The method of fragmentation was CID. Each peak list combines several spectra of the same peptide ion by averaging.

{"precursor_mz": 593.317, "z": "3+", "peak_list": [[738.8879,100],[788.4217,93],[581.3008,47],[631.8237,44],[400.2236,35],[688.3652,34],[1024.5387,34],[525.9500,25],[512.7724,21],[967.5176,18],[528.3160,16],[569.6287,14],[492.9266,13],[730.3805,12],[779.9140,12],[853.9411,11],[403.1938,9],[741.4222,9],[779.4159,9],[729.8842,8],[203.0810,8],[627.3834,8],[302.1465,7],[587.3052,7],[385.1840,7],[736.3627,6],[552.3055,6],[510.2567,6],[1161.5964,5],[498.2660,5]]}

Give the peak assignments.
400.2236 is y3+, 528.3160 is y4+, 627.3834 is y5+, 741.4222 is y6+, 967.5176 is y8+, 1024.5387 is y9+, 512.7724 is y9++, 1161.5964 is y10+, 581.3008 is y10++, 631.8237 is y11++, 688.3652 is y12++, 738.8879 is y13++, 492.9266 is y13+++, 788.4217 is y14++, 525.9500 is y14+++, 853.9411 is y15++, 569.6287 is y15+++, 203.0810 is b2+, 302.1465 is b3+, 403.1938 is b4+, 730.3805 is y13-NH3++, 779.4159 is y14-H2O++, 779.9140 is y14-NH3++, 385.1840 is b4-H2O+, 498.2660 is b5-H2O+, 736.3627 is b7-H2O+, 587.3052 is precursor-H2O+++

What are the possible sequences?
AMVTLTHGPENVKPQR - 99%